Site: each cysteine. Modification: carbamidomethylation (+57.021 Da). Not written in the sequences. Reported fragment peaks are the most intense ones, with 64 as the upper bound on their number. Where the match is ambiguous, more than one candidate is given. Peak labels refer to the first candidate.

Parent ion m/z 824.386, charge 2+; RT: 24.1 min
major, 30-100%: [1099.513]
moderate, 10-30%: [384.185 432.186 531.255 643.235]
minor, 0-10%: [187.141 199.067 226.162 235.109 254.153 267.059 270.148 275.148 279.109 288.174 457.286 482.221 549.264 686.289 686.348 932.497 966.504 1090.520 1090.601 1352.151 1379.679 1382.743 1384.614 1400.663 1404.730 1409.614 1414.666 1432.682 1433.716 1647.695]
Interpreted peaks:
* 457.286 = y4
* 1099.513 = y9
* 1432.682 = y12 +FSV
* 549.264 = b5
* 1414.666 = y12-18
* 432.186 = b4-18
* 531.255 = b5-18
* 235.109 = FS internal
* 643.235 = PEWDD internal
Best candidate: TNFSVPEWDDPNVK (60%)

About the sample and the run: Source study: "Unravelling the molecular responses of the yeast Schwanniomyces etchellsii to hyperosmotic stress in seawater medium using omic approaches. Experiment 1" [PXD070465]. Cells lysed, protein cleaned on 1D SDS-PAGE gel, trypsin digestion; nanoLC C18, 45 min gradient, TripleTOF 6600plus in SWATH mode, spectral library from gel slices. Sample conditions: organism: Schwanniomyces etchellsii; strain: CECT 11406; material: yeast cells. Proteins were subjected to digestion with trypsin. MS used: TripleTOF 6600+.